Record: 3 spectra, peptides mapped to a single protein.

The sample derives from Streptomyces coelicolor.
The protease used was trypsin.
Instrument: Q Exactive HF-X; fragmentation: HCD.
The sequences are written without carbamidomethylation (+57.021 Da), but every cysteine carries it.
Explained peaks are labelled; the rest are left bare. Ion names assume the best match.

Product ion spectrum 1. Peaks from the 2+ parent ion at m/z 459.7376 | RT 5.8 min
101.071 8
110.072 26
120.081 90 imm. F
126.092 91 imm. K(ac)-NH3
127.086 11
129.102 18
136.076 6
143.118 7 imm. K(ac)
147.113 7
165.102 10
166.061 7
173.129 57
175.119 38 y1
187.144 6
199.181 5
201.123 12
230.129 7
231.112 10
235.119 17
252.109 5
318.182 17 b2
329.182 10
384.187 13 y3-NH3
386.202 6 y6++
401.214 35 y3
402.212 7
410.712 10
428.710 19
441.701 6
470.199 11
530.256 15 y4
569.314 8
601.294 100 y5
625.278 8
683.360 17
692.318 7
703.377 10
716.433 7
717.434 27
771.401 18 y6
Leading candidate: FK[+42.0106]AEPER (confidence 0.99)

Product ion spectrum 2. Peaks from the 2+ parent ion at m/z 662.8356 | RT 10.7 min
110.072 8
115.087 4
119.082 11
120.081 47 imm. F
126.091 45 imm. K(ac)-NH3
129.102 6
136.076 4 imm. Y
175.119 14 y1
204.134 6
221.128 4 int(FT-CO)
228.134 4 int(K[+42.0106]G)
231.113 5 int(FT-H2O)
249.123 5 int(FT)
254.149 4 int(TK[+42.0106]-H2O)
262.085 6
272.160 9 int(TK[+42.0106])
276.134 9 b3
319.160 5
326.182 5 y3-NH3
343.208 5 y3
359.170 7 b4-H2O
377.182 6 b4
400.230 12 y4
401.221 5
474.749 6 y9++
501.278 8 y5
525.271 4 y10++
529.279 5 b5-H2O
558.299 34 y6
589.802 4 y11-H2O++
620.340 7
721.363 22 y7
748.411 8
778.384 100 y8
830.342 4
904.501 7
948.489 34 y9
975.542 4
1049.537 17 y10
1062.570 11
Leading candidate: AGFTK[+42.0106]GYGTGPAR (confidence 0.99)

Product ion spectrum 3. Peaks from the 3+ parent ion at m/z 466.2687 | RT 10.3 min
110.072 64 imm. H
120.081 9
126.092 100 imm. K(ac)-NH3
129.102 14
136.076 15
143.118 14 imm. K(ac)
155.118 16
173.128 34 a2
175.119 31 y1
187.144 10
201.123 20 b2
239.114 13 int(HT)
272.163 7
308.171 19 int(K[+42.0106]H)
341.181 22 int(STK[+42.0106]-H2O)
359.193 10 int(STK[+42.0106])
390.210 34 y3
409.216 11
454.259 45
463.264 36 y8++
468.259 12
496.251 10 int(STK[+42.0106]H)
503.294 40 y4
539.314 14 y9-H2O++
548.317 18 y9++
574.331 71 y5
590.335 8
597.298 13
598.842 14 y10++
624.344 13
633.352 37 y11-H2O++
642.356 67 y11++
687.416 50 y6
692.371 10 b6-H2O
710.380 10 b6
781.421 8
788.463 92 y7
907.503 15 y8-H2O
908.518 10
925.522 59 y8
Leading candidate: ISTK[+42.0106]HTLALTNR (confidence 0.99)

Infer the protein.
UDP-N-acetylenolpyruvoylglucosamine reductase (murB, Q9L0L7).

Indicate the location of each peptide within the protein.
FKAEPER (196-202), AGFTKGYGTGPAR (321-333), ISTKHTLALTNR (334-345).

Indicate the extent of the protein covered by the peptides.
32 of the 383 residues, or 8%.